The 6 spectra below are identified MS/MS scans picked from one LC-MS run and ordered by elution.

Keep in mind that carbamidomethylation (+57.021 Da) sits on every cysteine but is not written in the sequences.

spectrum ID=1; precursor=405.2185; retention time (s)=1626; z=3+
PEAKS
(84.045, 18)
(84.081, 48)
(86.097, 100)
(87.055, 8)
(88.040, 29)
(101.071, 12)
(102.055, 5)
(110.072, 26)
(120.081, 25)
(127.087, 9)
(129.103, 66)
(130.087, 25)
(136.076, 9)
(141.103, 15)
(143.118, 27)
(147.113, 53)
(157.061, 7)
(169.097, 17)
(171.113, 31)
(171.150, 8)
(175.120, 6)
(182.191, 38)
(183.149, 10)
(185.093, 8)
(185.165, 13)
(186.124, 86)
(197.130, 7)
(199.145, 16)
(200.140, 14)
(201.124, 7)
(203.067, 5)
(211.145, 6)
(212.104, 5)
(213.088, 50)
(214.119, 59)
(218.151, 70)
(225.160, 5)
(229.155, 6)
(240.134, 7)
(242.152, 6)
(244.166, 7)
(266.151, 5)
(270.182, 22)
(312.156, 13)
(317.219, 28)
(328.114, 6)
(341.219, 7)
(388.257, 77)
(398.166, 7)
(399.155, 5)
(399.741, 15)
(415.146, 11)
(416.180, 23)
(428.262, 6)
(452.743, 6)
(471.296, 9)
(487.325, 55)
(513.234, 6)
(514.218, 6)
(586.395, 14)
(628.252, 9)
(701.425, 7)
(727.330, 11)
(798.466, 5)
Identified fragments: {"147.113": "y1", "218.151": "y2", "317.219": "y3", "388.257": "y4", "487.325": "y5", "244.166": "y5 2+", "586.395": "y6", "701.425": "y7", "798.466": "y8", "399.741": "y8 2+", "214.119": "b2", "416.180": "b4", "513.234": "b5", "727.330": "b7", "129.103": "y1-H2O", "130.087": "y1-NH3", "200.140": "y2-H2O", "201.124": "y2-NH3", "398.166": "b4-H2O", "399.155": "b4-NH3", "87.055": "a1", "186.124": "a2", "143.118": "int. VA-CO", "171.113": "int. VA", "171.150": "int. VV-CO", "185.093": "int. DP-CO", "199.145": "int. VV", "203.067": "int. SD", "213.088": "int. DP", "242.152": "int. AVA", "270.182": "int. VVA", "312.156": "int. PDV", "328.114": "int. DPD", "341.219": "int. VAVA", "415.146": "int. SDPD", "84.081": "immonium K-NH3", "88.040": "immonium D"}
Sequences that fit:
* NVSDPDVVAVAK (firm)
Bonds covered: 9 of 11
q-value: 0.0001

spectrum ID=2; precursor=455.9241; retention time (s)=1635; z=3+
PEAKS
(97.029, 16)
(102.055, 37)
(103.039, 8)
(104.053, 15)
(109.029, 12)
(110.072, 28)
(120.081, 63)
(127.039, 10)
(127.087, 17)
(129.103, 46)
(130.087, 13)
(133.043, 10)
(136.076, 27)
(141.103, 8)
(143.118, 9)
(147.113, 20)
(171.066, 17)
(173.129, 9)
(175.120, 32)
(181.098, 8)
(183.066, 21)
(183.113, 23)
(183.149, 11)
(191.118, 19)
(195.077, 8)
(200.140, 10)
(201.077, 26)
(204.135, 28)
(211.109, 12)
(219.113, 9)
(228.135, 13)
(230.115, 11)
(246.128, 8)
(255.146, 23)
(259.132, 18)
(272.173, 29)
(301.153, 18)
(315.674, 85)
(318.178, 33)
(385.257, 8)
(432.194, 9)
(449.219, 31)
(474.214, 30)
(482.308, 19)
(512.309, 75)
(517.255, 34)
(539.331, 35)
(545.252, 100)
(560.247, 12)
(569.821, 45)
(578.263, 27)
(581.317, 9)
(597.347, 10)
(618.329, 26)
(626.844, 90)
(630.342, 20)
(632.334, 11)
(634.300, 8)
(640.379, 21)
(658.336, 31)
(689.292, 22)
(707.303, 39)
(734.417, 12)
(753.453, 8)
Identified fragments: {"175.120": "y1", "272.173": "y2", "385.257": "y3", "482.308": "y4", "539.331": "y5", "640.379": "y6", "512.309": "y9 2+", "569.821": "y10 2+", "626.844": "y11 2+", "228.135": "b2", "255.146": "y2-NH3", "618.329": "y11-NH3 2+", "211.109": "b2-NH3", "200.140": "a2"}
Sequences that fit:
* LNDNRLTGPIPR (firm)
Bonds covered: 9 of 11
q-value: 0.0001
Probable co-eluting peptide: AMRDAIEEMNGK [z=3] - y1 147.113, y2 204.135, y3 318.178, y4 449.219, b4 474.214, b5 545.252, y5 578.263, b6 658.336, y6 707.303

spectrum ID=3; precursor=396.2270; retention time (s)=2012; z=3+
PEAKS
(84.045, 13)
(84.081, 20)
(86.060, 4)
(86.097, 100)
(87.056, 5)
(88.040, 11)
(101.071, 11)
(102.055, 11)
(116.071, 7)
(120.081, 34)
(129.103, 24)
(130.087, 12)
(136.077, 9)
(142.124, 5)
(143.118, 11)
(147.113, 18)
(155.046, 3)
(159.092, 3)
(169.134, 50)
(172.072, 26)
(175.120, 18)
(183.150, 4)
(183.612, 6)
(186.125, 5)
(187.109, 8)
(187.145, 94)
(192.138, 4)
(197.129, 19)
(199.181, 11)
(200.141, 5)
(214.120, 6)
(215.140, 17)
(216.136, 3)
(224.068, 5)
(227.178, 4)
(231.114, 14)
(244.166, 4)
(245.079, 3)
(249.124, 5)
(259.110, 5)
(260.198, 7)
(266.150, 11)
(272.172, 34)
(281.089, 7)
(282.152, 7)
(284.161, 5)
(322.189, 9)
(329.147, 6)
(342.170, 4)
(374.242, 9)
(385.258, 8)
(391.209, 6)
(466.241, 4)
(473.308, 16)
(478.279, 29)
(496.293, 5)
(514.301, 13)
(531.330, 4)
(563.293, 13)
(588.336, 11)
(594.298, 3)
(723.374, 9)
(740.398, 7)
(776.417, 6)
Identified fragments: {"147.113": "y1", "260.198": "y2", "374.242": "y3", "473.308": "y4", "588.336": "y5", "776.417": "y7", "215.140": "b2", "129.103": "y1-H2O", "130.087": "y1-NH3", "197.129": "b2-H2O", "187.145": "a2", "266.150": "int. PVS-H2O", "284.161": "int. PVS", "329.147": "int. DVN", "84.081": "immonium K-NH3", "86.097": "immonium L/I", "87.056": "immonium N", "88.040": "immonium D"}
Sequences that fit:
* TIPVSTDVNIK (firm)
Bonds covered: 7 of 10
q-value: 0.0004

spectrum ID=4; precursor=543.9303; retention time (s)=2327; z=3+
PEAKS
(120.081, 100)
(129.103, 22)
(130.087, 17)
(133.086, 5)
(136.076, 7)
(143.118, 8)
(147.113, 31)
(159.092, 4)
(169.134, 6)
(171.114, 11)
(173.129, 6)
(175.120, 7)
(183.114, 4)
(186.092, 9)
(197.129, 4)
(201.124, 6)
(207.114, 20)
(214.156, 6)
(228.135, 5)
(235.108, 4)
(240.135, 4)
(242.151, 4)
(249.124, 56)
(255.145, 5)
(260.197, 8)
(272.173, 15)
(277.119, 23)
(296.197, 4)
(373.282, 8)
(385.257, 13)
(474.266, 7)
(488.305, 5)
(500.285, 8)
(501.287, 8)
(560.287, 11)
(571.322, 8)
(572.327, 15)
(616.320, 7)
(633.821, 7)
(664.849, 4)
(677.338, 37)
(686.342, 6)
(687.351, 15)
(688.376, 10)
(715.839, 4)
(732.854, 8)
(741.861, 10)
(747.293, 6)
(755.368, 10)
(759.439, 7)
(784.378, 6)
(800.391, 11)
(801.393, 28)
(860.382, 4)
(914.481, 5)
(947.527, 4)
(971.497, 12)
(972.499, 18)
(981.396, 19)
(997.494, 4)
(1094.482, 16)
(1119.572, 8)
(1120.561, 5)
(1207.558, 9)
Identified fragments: {"147.113": "y1", "260.197": "y2", "373.282": "y3", "488.305": "y4", "947.527": "y8", "474.266": "y8 2+", "1119.572": "y10", "560.287": "y10 2+", "633.821": "y11 2+", "677.338": "y12 2+", "741.861": "y13 2+", "277.119": "b2", "129.103": "y1-H2O", "130.087": "y1-NH3", "732.854": "y13-H2O 2+", "249.124": "a2", "207.114": "int. SF-CO", "235.108": "int. SF", "120.081": "immonium F"}
Sequences that fit:
* FESFGDSSREDLIK (firm)
Bonds covered: 9 of 13
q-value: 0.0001

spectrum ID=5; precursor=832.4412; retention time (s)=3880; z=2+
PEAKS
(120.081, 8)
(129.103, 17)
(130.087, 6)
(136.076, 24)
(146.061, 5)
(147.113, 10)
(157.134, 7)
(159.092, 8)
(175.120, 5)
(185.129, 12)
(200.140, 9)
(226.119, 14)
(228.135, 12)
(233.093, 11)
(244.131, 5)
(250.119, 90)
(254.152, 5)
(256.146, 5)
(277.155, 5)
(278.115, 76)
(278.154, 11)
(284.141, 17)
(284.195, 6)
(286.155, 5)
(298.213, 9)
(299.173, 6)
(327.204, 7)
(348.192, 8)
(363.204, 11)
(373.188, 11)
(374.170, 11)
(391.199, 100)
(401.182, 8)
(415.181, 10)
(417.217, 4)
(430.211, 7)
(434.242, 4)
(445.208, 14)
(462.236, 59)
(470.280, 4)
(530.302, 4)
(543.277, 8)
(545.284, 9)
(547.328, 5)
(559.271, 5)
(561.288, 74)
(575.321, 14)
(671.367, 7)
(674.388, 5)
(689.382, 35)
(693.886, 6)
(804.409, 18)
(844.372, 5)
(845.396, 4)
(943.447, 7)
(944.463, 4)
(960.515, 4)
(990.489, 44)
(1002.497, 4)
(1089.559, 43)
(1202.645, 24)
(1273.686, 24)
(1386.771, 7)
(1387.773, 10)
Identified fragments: {"147.113": "y1", "278.154": "y2", "561.288": "y4", "689.382": "y5", "804.409": "y6", "990.489": "y7", "1089.559": "y8", "545.284": "y8 2+", "1202.645": "y9", "1273.686": "y10", "1386.771": "y11", "693.886": "y11 2+", "278.115": "b2", "391.199": "b3", "462.236": "b4", "575.321": "b5", "674.388": "b6", "129.103": "y1-H2O", "130.087": "y1-NH3", "543.277": "y4-H2O", "373.188": "b3-H2O", "374.170": "b3-NH3", "445.208": "b4-NH3", "250.119": "a2", "363.204": "a3", "434.242": "a4", "547.328": "a5", "157.134": "int. LA-CO", "185.129": "int. LA", "244.131": "int. DK", "256.146": "int. PW-CO", "277.155": "int. YL", "284.141": "int. PW", "286.155": "int. VW", "298.213": "int. LAI", "348.192": "int. YLA", "401.182": "int. VWD", "415.181": "int. PWM", "430.211": "int. WDK", "470.280": "int. AIVW", "136.076": "immonium Y", "159.092": "immonium W", "1387.773": "y11 isotope"}
Sequences that fit:
* NYLAIVWDKPWMK (good)
Bonds covered: 10 of 12
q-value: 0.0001

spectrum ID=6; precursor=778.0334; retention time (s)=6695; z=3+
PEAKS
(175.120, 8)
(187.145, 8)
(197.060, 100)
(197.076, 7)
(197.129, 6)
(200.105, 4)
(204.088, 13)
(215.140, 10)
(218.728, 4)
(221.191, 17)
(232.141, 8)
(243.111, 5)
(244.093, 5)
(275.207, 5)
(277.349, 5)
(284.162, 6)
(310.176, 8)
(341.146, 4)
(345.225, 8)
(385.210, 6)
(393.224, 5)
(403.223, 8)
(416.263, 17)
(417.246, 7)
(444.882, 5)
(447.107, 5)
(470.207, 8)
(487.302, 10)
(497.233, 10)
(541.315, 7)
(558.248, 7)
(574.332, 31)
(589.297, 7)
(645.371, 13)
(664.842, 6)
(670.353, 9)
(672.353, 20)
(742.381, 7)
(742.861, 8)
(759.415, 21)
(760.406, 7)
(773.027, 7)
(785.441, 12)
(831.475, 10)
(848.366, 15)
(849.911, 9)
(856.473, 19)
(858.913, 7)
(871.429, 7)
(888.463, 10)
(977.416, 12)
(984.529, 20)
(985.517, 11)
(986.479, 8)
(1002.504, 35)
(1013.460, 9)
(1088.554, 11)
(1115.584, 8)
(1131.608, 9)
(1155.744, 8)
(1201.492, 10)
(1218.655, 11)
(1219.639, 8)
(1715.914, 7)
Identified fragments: {"310.176": "y2", "470.207": "y3", "848.366": "y7", "977.416": "y8", "1201.492": "y10", "541.315": "b5", "672.353": "b6", "785.441": "b7", "393.224": "b7 2+", "856.473": "b8", "984.529": "b9", "1131.608": "b10", "1218.655": "b11", "742.861": "b13 2+", "849.911": "b16-NH3 2+", "385.210": "int. EIAA"}
Sequences that fit:
* REIAAMLAQFSHESGSFCYK (firm)
Bonds covered: 11 of 19
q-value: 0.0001

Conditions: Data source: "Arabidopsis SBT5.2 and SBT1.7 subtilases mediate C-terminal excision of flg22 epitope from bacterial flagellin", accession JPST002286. Apoplastic fluid or o-chlorophenol-extracted culture medium proteins (or gel pieces) reduced with TCEP, alkylated, Lys-C/trypsin digested, C18 desalted; flagellin digests extracted without trypsin. Nano-LC C18, Q Exactive DDA, HCD top10. Sample conditions: organism: Arabidopsis thaliana; strain: Columbia; material: submerged culture medium; genotype: wild type; medium: B5 liquid medium with 1% sucrose; extract: Lys-C/trypsin digest. Digestion protease: trypsin. The peptide ions were fragmented by HCD; the mass spectrometer was Q Exactive.